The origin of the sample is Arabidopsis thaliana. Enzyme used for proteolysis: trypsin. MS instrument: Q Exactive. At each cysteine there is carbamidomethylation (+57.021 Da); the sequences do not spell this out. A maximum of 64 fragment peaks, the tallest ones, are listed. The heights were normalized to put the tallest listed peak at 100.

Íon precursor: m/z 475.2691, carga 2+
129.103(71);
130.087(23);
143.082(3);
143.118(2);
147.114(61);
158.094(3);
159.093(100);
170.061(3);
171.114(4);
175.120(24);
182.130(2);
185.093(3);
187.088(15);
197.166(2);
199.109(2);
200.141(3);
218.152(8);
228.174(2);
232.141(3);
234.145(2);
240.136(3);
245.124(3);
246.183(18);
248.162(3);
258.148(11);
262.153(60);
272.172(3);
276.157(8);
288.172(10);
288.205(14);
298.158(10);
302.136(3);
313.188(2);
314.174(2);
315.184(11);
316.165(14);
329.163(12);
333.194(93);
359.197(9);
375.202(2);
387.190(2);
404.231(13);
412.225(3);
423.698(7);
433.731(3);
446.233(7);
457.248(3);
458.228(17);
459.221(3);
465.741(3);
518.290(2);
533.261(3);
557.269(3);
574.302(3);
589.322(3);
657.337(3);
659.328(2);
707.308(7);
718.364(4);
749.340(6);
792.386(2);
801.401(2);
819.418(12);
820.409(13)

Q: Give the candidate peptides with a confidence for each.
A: KVM[+15.9949]NKASR
Assignment confidence: confident, 98%

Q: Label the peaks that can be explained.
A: y(3) 333.194, y(2) 262.153, y(1) 175.120, y(3)-NH3 316.165, y(3)-H2O 315.184, y(5) 2+ 288.172, y(1)-NH3 158.094, b(4) 2+ 245.124, b(2) 228.174, b(3) 375.202